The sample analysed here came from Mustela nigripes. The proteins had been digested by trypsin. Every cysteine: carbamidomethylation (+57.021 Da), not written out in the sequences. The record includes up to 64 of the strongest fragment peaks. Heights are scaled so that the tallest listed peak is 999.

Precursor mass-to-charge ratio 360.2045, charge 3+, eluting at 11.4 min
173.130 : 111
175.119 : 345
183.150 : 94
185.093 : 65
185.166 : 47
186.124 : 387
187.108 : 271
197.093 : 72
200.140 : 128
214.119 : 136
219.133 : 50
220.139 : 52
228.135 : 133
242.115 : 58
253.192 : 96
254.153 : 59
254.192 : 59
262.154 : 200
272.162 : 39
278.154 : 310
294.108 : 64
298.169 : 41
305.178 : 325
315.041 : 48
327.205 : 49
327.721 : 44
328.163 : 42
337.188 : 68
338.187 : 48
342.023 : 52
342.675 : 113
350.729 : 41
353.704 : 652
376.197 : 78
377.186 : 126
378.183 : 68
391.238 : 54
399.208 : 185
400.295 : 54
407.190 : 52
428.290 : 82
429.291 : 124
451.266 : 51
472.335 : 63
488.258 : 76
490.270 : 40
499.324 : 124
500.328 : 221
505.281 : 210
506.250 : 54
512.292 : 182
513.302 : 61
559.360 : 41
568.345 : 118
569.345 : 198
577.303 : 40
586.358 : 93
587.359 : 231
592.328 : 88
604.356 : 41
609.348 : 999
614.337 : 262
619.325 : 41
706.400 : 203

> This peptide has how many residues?
Peptide length = 10 residues.

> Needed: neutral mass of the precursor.
1077.592 Da; that is (m/z − 1.00728) times 3.

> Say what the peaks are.
175.119 y1 +R; 399.208 y3 +SH; 512.292 y4 +L; 609.348 y5 +P; 305.178 y5^2; 706.400 y6 +P; 353.704 y6^2; 187.108 b2 +SV

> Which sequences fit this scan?
SVVSPPLSHR (very strong, 99%)

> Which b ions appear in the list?
b2.